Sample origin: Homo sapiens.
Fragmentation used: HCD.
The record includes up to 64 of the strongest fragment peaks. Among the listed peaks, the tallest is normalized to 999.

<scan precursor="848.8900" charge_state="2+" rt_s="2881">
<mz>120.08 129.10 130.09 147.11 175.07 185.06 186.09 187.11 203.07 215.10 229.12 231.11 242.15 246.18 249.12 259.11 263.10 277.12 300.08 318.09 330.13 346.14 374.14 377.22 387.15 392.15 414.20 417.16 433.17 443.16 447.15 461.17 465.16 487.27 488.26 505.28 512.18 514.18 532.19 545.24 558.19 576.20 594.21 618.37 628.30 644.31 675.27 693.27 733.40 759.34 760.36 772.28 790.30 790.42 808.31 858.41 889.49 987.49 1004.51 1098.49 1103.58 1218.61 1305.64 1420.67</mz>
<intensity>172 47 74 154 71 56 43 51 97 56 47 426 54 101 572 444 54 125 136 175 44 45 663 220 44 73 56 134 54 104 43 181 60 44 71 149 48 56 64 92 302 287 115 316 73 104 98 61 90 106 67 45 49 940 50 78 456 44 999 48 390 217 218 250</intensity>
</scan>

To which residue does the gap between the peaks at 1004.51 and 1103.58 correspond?
Here the gap is 99.07, a match for valine (V) with its residue mass of 99.07.

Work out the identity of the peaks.
y1 +K 147.11
y2 +V 246.18
y3 +M 377.22
y4 +Q 505.28
y5 +L 618.37
y6 +D 733.40
y7 +G 790.42
y8 +V 889.49
y9 +D 1004.51
y10 +V 1103.58
y11 +D 1218.61
y12 +S 1305.64
y13 +D 1420.67
b2 +EF 277.12
b3 +D 392.15
b5 +SD 594.21
b6 +V 693.27
b7 +D 808.31
y1-H2O 129.10
y1-NH3 130.09
y4-H2O 487.27
y9-NH3 987.49
b2-H2O 259.11
b3-H2O 374.14
b4-H2O 461.17
b5-H2O 576.20
b6-H2O 675.27
b7-H2O 790.30
a2 249.12
int(DS-CO) 175.07
int(DS-H2O) 185.06
int(DV-CO) 187.11
int(DS) 203.07
int(DV) 215.10
int(DL) 229.12
int(LQ) 242.15
int(FD) 263.10
int(DSD-H2O) 300.08
int(DSD) 318.09
int(DVD) 330.13
int(DVGD) 387.15
int(GDLQ) 414.20
int(DSDV) 417.16
int(FDSD) 465.16
immonium F 120.08

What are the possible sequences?
EFDSDVDVGDLQMVK, 90%

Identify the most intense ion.
For m/z 1004.51, the assignment is y9: the last 9 residues (DVGDLQMVK), charge 1+.

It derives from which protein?
Pancreatic triacylglycerol lipase (PNLIP, P16233), residues 402 to 416.

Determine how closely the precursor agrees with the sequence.
The theoretical m/z is 848.8904, which gives an error of -0.4 ppm.

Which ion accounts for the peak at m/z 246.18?
You are looking at y2 at m/z 246.18, which corresponds to the last 2 residues (VK), charge 1+.